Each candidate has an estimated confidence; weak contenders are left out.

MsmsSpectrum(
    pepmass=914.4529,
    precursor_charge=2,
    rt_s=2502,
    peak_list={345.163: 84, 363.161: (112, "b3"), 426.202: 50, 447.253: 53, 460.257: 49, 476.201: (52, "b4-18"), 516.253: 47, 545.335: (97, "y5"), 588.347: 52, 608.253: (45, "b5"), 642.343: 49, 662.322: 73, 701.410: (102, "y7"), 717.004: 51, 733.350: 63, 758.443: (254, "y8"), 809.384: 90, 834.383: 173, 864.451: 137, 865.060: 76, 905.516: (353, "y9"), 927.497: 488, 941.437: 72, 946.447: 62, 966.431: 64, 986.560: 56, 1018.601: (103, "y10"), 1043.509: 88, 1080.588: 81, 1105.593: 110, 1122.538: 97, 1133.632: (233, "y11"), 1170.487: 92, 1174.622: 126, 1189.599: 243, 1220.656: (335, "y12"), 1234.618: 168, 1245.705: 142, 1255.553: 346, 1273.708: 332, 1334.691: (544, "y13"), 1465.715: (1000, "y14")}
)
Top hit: FSQMNSDLFGGVDAIVK
Confidence in the match: confident
Modified residues: none
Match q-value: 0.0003
Order not fixed by the main ion series: F1-Q3, G11-V12, D13-K17

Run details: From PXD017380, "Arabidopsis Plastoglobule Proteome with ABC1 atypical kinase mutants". This one is from Arabidopsis thaliana. Conditions of this sample: strain: Col-0; time: 2.5 weeks growth; medium: soil, 16 hour photoperiod. Protein cleavage by trypsin. The instrument in this experiment was Q Exactive.